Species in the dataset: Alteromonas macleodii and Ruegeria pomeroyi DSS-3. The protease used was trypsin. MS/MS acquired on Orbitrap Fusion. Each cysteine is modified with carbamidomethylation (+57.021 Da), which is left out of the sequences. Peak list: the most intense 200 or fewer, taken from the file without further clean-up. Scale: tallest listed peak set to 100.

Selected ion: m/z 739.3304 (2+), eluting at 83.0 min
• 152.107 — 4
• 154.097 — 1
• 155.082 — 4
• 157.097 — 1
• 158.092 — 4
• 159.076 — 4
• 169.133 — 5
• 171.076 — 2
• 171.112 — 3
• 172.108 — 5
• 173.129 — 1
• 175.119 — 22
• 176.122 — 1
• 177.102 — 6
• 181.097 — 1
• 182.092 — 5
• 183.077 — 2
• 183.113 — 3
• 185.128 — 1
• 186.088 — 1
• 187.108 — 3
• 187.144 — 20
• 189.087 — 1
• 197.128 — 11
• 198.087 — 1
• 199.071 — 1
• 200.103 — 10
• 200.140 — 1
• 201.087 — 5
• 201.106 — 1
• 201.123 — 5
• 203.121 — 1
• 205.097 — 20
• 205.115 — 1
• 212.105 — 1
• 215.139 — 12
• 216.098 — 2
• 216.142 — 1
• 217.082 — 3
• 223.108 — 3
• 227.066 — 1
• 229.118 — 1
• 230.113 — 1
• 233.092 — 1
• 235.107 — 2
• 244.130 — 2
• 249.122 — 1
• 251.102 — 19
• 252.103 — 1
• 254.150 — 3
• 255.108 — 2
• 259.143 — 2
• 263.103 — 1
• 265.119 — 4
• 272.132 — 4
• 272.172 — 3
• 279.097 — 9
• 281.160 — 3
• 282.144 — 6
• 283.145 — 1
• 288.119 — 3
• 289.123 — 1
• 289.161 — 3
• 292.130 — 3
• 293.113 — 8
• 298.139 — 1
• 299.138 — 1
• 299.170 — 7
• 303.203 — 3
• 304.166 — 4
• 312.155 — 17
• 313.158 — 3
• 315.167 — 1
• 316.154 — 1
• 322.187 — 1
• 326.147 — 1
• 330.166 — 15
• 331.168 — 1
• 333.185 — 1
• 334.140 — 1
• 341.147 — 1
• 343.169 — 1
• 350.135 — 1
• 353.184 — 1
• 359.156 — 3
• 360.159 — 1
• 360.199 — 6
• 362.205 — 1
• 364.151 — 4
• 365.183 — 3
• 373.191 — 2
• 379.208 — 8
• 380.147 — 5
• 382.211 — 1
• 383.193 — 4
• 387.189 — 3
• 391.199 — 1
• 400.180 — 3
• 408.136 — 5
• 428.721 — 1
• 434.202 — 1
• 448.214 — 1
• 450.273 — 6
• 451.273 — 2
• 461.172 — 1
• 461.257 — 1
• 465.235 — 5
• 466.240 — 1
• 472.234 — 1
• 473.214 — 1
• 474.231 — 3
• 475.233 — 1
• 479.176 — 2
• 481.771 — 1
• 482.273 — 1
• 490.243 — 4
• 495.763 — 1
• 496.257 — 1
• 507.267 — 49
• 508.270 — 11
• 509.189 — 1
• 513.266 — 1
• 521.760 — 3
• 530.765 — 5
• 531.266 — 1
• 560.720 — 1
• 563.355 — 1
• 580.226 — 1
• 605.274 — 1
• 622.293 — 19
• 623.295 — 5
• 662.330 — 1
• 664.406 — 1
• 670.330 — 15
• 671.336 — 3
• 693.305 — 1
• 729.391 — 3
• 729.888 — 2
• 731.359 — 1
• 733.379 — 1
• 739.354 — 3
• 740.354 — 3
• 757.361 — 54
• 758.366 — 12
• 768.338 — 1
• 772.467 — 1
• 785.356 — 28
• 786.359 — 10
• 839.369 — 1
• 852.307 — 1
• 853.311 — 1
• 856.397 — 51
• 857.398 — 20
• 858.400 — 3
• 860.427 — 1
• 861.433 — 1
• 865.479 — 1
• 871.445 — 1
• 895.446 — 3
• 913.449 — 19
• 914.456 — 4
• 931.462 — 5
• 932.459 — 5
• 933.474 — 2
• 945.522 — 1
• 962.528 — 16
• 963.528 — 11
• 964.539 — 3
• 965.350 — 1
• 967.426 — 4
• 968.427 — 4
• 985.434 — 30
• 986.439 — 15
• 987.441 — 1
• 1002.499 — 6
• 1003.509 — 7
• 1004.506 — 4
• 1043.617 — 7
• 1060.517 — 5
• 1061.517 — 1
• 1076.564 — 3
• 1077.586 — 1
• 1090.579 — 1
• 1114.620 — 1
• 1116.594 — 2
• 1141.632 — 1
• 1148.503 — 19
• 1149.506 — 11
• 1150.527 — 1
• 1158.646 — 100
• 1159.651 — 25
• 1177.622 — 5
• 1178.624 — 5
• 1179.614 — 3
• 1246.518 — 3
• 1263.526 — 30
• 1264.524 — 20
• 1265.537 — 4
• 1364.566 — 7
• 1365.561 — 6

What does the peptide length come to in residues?
Residues: 12.

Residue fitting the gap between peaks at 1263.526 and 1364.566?
Spacing 101.040 -> threonine (T), residue mass 101.048.

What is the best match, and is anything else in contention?
LTDYEAYDFANR (99%)

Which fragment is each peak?
856.397 y7
507.267 y4
985.434 y8
1263.526 y10
785.356 y6
175.119 y1
857.398 y7 iso1
1264.524 y10 iso1
187.144 a2
251.102 internal-DY-CO
622.293 y5
1148.503 y9
312.155 b3-H2O
330.166 b3
986.439 y8 iso1
215.139 b2
1149.506 y9 iso1
508.270 y4 iso1
197.128 b2-H2O
786.359 y6 iso1
279.097 internal-DY
293.113 internal-YE
1364.566 y11
360.199 y3
1365.561 y11 iso1
201.087 internal-EA
623.295 y5 iso1
380.147 internal-TDY
490.243 y4-NH3
364.151 internal-YEA
158.092 y1-NH3
968.427 y8-H2O iso1
265.119 internal-YE-CO
1265.537 y10 iso2
272.132 y2-NH3
967.426 y8-H2O
289.161 y2
858.400 y7 iso2
217.082 internal-TD
313.158 b3-H2O iso1
183.077 internal-EA-H2O
479.176 internal-DYEA
235.107 internal-AY
334.140 internal-DFA
693.305 b6
839.369 y7-NH3
331.168 b3 iso1
350.135 internal-AYD
199.071 internal-TD-H2O
186.088 internal-AN
509.189 internal-TDYE
216.142 b2 iso1
252.103 internal-DY-CO iso1
343.169 y3-NH3
987.441 y8 iso2
263.103 internal-DF
176.122 y1 iso1
189.087 internal-TD-CO
Probable second peptide in the scan: QAVTNPSNTIFGVK (2+, m/z 738.39): b2 200.103, b3 299.170, y3 303.203, y4 450.273, y5 563.355, y6 664.406, y8 865.479, y9 962.528, y11 1177.622